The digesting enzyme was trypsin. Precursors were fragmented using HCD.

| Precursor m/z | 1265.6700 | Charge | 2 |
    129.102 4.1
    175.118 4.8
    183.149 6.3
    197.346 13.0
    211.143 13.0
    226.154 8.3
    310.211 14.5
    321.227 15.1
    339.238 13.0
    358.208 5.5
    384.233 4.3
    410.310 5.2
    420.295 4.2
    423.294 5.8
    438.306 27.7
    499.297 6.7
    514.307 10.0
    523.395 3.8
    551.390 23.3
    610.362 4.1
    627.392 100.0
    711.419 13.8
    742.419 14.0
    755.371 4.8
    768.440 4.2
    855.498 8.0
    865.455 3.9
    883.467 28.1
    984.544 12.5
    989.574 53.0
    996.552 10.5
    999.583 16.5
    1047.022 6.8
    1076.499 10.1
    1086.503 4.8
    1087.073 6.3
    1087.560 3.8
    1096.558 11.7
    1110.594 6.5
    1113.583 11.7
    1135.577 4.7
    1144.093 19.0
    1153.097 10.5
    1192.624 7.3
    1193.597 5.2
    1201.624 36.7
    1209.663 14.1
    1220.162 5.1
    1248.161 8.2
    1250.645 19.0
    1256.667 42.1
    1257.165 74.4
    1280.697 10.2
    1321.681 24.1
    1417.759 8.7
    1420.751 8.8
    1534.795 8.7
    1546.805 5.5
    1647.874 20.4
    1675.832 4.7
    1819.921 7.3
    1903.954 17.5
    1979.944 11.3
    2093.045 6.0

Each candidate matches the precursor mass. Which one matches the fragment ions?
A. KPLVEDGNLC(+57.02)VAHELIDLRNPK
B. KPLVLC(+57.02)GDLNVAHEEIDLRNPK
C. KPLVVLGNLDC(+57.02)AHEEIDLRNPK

Selected: B, KPLVLC(+57.02)GDLNVAHEEIDLRNPK.

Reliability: 0.99
Fragment matches: y3 +NPK 358.208; y4 +R 514.307; y5 +L 627.392; y6 +D 742.419; y7 +I 855.498; y8 +E 984.544; y9 +E 1113.583; y10 +H 1250.645; y11 +A 1321.681; y12 +V 1420.751; y13 +N 1534.795; y14 +L 1647.874; y16 +GD 1819.921; y17 +C(+57.02) 1979.944; y18 +L 2093.045; y18(2+) 1047.022; y19(2+) +V 1096.558; y20(2+) +L 1153.097; y21(2+) +P 1201.624; b2 +KP 226.154; b3 +L 339.238; b4 +V 438.306; b5 +L 551.390; b6 +C(+57.02) 711.419; b7 +G 768.440; b8 +D 883.467; b9 +L 996.552; b10 +N 1110.594; b11 +V 1209.663; b12 +A 1280.697; b13 +H 1417.759; b14 +E 1546.805; b15 +E 1675.832; b17 +ID 1903.954; b19(2+) +LR 1087.073; b20(2+) +N 1144.093; b21(2+) +P 1192.624; y1-H2O 129.102; y5-NH3 610.362; y19-H2O(2+) 1087.560; b3-H2O 321.227; b4-H2O 420.295; b8-H2O 865.455; b20-NH3(2+) 1135.577; a4 410.310; a5 523.395; parent-H2O(2+) 1256.667; parent-NH3(2+) 1257.165; int. PL-CO 183.149; int. PL 211.143; int. PLV 310.211; int. LRN 384.233; int. PLVL 423.294